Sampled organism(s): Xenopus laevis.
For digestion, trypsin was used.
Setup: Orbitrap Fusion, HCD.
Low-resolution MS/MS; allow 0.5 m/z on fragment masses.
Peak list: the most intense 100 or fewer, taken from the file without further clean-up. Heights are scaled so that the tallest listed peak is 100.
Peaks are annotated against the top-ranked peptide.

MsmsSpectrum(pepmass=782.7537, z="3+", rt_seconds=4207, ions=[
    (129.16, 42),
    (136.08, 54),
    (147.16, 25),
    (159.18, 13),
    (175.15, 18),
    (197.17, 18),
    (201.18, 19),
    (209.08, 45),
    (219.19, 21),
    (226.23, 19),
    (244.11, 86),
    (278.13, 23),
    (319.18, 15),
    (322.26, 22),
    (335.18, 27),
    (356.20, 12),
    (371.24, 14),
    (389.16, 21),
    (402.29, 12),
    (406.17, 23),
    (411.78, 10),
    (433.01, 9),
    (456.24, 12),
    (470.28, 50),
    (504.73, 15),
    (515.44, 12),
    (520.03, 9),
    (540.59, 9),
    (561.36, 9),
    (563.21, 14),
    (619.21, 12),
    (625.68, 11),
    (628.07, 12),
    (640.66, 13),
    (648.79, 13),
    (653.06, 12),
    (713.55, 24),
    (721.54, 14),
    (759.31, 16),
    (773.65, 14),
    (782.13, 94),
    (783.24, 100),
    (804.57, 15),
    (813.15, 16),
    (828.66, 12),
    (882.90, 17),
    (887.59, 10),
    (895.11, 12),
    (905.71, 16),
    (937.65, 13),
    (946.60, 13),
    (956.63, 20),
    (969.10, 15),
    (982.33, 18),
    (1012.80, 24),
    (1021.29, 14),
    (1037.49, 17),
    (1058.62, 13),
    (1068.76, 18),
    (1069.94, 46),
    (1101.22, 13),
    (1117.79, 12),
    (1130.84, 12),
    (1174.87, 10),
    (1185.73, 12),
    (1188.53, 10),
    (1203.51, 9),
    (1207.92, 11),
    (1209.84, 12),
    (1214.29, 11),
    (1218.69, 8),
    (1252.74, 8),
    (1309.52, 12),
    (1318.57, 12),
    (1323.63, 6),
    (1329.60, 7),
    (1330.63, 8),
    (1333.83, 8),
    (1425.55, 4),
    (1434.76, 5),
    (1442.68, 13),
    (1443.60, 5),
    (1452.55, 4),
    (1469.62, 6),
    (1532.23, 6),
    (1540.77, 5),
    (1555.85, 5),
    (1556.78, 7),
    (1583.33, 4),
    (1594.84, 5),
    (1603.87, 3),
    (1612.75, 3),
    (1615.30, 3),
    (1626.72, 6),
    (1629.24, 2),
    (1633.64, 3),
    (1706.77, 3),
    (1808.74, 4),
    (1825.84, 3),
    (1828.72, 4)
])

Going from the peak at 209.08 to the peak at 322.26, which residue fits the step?
Observed difference: 113.18. Matching residue: leucine or isoleucine (L/I). Residue mass: 113.08.

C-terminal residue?
K = lysine.

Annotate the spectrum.
y1 at 147.16, y3 at 319.18, y9 at 1037.49, y11 at 1329.60, y12 at 1442.68, y13 at 1555.85, y14 at 1626.72, y17 2+ at 956.63, y19 2+ at 1069.94, y20 3+ at 759.31, b2 at 209.08, b3 at 322.26, y1-H2O at 129.16, y2-NH3 at 201.18, immonium Y at 136.08, y12 M+1 at 1443.60

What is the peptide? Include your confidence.
1. AHILTALAIIEYNRGEFDTAK: 0.99